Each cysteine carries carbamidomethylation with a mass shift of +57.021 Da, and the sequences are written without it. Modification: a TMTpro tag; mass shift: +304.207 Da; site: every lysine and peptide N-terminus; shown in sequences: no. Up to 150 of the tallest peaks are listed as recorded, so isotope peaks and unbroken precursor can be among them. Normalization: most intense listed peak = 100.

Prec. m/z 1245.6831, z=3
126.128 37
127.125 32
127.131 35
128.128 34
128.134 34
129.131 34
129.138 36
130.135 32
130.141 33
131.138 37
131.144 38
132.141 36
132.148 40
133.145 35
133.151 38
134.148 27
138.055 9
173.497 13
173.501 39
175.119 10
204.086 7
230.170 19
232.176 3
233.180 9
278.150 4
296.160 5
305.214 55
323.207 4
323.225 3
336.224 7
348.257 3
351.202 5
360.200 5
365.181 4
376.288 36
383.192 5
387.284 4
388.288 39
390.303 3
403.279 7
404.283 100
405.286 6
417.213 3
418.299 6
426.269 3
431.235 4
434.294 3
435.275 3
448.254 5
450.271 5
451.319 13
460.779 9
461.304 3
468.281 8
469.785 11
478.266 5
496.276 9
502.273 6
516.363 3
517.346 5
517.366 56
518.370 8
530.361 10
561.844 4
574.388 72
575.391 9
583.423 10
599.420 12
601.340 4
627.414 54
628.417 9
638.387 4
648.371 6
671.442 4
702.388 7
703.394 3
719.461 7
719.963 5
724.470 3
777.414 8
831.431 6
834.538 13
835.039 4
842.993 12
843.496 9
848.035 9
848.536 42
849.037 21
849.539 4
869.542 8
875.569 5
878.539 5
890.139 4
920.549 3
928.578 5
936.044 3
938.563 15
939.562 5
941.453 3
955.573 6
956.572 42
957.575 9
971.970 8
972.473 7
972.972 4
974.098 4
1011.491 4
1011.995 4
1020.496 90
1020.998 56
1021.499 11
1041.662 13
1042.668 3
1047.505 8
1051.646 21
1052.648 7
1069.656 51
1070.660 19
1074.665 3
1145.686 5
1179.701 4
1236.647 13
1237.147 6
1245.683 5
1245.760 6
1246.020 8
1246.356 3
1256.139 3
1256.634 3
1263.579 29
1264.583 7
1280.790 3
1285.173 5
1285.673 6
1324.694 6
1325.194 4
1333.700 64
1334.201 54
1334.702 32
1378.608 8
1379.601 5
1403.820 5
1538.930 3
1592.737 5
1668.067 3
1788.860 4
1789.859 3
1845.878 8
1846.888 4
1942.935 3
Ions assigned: [(175.12, "y1 +R"), (360.20, "y3 +GQ"), (431.24, "y4 +A"), (502.27, "y5 +A"), (601.34, "y6 +V"), (702.39, "y7 +T"), (831.43, "y8 +E"), (1047.51, "y10 +SE"), (1263.58, "y12 +SE"), (1378.61, "y13 +D"), (1592.74, "y15 +TI"), (1788.86, "y17 +PV"), (1845.88, "y18 +G"), (1942.94, "y19 +P"), (971.97, "y19++"), (1020.50, "y20++ +P"), (1236.65, "y21++ +K"), (1285.17, "y22++ +P"), (1333.70, "y23++ +P"), (404.28, "b1 +V"), (517.37, "b2 +L"), (574.39, "b3 +G"), (671.44, "b4 +P"), (869.54, "b6 +PT"), (956.57, "b7 +S"), (1069.66, "b8 +I"), (848.54, "b11++ +PPK"), (974.10, "b14++ +PPG"), (1011.49, "y20-H2O++"), (1324.69, "y23-H2O++"), (938.56, "b7-H2O"), (1051.65, "b8-H2O"), (376.29, "a1"), (928.58, "a7"), (1041.66, "a8"), (1245.68, "p+++"), (278.15, "int(PPT-H2O)"), (296.16, "int(PPT)"), (351.20, "int(PGPV)"), (383.19, "int(PPTS)"), (448.25, "int(PPGPV)"), (496.28, "int(PPTSI)"), (530.36, "int(PK)"), (627.41, "int(PPK)"), (724.47, "int(PPKP)"), (878.54, "int(PPKPPG)"), (305.21, "tag ion"), (126.13, "tag reporter"), (127.13, "tag reporter"), (127.13, "tag reporter"), (128.13, "tag reporter"), (128.13, "tag reporter"), (129.13, "tag reporter"), (129.14, "tag reporter"), (130.14, "tag reporter"), (130.14, "tag reporter"), (131.14, "tag reporter"), (131.14, "tag reporter"), (132.14, "tag reporter"), (132.15, "tag reporter"), (133.15, "tag reporter"), (133.15, "tag reporter"), (134.15, "tag reporter"), (405.29, "b1 M+1"), (518.37, "b2 M+1"), (575.39, "b3 M+1"), (628.42, "int(PPK) M+1"), (703.39, "y7 M+1"), (849.04, "b11++ M+1"), (849.54, "b11++ M+2"), (939.56, "b7-H2O M+1"), (957.58, "b7 M+1"), (972.47, "y19++ M+1"), (972.97, "y19++ M+2"), (1012.00, "y20-H2O++ M+1"), (1021.00, "y20++ M+1"), (1021.50, "y20++ M+2"), (1042.67, "a8 M+1"), (1052.65, "b8-H2O M+1"), (1070.66, "b8 M+1"), (1237.15, "y21++ M+1"), (1246.02, "p+++ M+1"), (1246.36, "p+++ M+2"), (1264.58, "y12 M+1"), (1285.67, "y22++ M+1"), (1325.19, "y23-H2O++ M+1"), (1334.20, "y23++ M+1"), (1334.70, "y23++ M+2"), (1379.60, "y13 M+1"), (1789.86, "y17 M+1"), (1846.89, "y18 M+1")]
Possible identities:
1) VLGPPTSIPPKPPGPVTIDSESEETVAAGQR: 0.99
Calculated mass: 3734.0388 Da | Error: -3.0 ppm | Share of listed intensity explained: 81% | Cleavages seen: 24 of 30 | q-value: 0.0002 | Taxon: Rattus norvegicus

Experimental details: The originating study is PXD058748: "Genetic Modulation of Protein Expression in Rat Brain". The biological material was derived from Rattus norvegicus. Proteins were proteolysed with trypsin. Precursors were fragmented using HCD; instrument: Orbitrap Fusion.